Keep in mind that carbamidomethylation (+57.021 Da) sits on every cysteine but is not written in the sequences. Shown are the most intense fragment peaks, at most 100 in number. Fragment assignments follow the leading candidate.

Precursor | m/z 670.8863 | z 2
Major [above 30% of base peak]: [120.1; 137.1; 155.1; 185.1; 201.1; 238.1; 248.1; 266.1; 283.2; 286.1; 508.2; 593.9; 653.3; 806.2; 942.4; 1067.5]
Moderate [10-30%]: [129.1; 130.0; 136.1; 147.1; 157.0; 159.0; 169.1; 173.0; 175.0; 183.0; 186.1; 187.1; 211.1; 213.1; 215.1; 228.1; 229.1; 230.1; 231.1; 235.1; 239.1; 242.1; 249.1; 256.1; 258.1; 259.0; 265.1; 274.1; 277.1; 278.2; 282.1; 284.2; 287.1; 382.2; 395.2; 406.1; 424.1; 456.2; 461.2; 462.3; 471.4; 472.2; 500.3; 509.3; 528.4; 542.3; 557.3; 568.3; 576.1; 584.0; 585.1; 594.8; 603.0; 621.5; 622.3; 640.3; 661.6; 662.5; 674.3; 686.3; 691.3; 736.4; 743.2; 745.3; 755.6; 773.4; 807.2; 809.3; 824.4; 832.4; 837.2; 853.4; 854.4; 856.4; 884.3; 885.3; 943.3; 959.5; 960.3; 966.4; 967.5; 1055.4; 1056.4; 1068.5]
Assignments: 155.1 y1, 283.2 y2, 382.2 y3, 568.3 y4, 853.4 y7, 966.4 y8, 1067.5 y9, 603.0 y10^2+, 274.1 b2, 674.3 b6, 773.4 b7, 959.5 b8, 137.1 y1-18, 265.1 y2-18, 256.1 b2-18, 593.9 b10^2+ or y10-18^2+, 159.0 immonium W, 1068.5 y9 M+1
Possible peptides:
1. K[+8.0142]HTLGEVWVQK[+8.0142], secure
Bond coverage: 9 of 10; Observed mass: 1339.758 Da; Stretches of unproven order: G5-E6

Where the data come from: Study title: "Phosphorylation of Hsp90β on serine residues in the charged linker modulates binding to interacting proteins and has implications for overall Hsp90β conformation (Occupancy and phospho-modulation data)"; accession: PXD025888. The sample originates from Homo sapiens. The measurements were made on Orbitrap Fusion. Fragment m/z values are accurate only to about 0.5.